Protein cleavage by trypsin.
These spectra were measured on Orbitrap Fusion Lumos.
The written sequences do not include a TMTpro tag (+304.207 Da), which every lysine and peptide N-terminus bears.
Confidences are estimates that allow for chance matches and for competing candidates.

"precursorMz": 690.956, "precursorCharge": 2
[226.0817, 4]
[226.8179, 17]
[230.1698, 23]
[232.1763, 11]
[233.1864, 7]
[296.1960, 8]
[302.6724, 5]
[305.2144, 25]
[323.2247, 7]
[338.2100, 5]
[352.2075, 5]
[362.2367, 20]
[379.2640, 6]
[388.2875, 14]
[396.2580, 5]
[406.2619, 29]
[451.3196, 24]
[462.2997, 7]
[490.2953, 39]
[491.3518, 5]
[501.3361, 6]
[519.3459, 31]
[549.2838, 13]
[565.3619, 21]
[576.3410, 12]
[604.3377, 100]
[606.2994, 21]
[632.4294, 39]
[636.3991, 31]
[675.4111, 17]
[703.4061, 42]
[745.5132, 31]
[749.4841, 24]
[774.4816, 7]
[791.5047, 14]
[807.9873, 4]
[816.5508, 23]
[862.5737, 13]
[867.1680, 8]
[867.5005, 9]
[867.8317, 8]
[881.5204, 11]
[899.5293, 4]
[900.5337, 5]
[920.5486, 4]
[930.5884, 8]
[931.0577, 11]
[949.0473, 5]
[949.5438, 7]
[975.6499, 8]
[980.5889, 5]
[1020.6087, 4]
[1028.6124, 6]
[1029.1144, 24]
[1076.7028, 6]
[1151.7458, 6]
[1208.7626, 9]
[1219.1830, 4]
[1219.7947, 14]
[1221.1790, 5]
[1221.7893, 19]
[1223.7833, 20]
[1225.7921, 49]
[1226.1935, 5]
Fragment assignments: 451.3196 is y1+; 565.3619 is y2+; 636.3991 is y3+; 749.4841 is y4+; 862.5737 is y5+; 975.6499 is y6+; 406.2619 is b1+; 519.3459 is b2+; 632.4294 is b3+; 745.5132 is b4+; 816.5508 is b5+; 930.5884 is b6+; 501.3361 is b2-H2O+; 491.3518 is a2+; 305.2144 is whole tag
Best hit: TILLANK (0.99)
Modified residues: only the fixed ones
Molecular formula: C51[13C]14H115N11[15N]4O16
Calculated mass: 1379.8997 Da
Explained intensity: 32%
Precursor neutral mass: 1379.897 Da
Order not fixed by the main ion series: none
Probable co-eluting peptide: GQNVPVVFFNKEPSRK (4+), giving 490.2953 is b2+; 604.3377 is b3+; 703.4061 is b4+; 791.5047 is y4+; 899.5293 is b6+; 920.5486 is y5+